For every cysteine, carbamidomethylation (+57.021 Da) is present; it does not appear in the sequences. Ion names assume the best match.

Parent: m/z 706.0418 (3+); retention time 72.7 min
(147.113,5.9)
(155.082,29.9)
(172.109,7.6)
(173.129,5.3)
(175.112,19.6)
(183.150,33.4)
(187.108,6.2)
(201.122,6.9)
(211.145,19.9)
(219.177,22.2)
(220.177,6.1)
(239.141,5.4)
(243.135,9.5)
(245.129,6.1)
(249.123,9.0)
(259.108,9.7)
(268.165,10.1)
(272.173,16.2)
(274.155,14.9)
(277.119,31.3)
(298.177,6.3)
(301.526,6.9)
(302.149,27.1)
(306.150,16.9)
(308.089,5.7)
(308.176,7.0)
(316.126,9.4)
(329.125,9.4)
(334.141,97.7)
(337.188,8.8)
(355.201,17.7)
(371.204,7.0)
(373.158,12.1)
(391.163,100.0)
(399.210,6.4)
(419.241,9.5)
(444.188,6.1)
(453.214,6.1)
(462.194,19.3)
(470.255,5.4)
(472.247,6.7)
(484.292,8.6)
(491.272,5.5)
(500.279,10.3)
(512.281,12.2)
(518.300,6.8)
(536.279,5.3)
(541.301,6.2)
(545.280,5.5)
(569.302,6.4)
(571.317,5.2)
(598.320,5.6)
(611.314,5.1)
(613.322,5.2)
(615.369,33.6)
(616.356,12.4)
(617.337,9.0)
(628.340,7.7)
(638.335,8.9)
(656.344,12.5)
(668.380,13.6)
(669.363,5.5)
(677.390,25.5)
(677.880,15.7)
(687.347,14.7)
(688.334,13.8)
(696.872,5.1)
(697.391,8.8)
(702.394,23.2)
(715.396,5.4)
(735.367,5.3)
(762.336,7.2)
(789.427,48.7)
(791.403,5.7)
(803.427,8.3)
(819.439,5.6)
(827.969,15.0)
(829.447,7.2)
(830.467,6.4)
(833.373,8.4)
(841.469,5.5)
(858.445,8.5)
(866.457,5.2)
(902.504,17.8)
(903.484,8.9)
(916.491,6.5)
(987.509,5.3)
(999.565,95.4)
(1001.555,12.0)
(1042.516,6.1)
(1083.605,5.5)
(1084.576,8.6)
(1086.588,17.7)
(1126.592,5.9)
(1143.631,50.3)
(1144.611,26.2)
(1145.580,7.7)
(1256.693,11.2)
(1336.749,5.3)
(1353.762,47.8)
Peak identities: 272.17 y2 +PR, 419.24 y3 +F, 518.30 y4 +V, 615.37 y5 +P, 702.39 y6 +S, 789.43 y7 +S, 902.50 y8 +L, 999.57 y9 +P, 500.28 y9^2, 1086.59 y10 +S, 1143.63 y11 +G, 1256.69 y12 +L, 1353.76 y13 +P, 677.39 y13^2, 277.12 b2 +[+27.9949]-TF, 334.14 b3 +G, 391.16 b4 +G, 462.19 b5 +A, 491.27 y9-H2O^2, 1126.59 y11-NH3, 1336.75 y13-NH3, 668.38 y13-H2O^2, 819.44 y16-NH3^2, 259.11 b2-H2O, 316.13 b3-H2O, 373.16 b4-H2O, 444.19 b5-H2O, 249.12 a2, 306.15 a3, 155.08 int PG, 173.13 int LS-CO, 183.15 int PL-CO, 201.12 int LS, 211.15 int PL, 245.13 int FP, 268.17 int PLG, 298.18 int SPL, 302.15 int PGF, 355.20 int PLGS
Rank 1: [+27.9949]-TFGGAPGFPLGSPLSSPVFPR [very likely]
Modifications: formylation on the N-terminus
Molecular formula: C100H146N24O27
Precursor error: +11.6 ppm
Explained intensity: 64%
Cleavages seen: 16 of 20
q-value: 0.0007
Source protein: Desmin (DES, P17661)
Protein positions: 17-37
Neutral mass: 2115.104 Da

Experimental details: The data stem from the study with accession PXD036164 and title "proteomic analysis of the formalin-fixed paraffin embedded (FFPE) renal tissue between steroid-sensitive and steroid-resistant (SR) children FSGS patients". Source organism: Homo sapiens. Recorded for this sample: material: kidney biopsy, formalin-fixed paraffin-embedded; clinical group: focal segmental glomerulosclerosis (children). The peptides result from digestion with trypsin. Fragmentation: HCD; instrument: Q Exactive HF.